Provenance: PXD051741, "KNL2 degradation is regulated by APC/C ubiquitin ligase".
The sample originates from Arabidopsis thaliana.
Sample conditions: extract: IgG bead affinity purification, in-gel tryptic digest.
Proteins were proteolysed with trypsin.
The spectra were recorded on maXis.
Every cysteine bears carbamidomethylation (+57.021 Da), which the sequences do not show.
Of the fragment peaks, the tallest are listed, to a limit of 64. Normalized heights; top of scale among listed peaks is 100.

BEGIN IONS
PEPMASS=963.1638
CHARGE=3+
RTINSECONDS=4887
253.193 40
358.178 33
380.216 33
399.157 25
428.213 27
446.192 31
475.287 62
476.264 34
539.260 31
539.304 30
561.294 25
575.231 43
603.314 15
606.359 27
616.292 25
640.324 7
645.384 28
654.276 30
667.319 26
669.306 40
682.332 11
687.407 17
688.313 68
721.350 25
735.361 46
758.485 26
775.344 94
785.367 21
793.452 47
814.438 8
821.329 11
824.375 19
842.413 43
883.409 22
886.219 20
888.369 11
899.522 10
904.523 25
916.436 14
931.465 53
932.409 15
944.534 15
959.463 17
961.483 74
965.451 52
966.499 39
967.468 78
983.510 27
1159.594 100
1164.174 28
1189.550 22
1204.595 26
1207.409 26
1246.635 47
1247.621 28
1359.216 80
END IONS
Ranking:
#1 IM[+15.9949]TGIWNVEENPLTSAEEVLAVSLQK [0.60]
Observed mass: 2886.470 Da
Marked peaks: y4 = 475.287; y6 = 645.384; y7 = 758.485; b8 = 931.465; b10 = 1189.550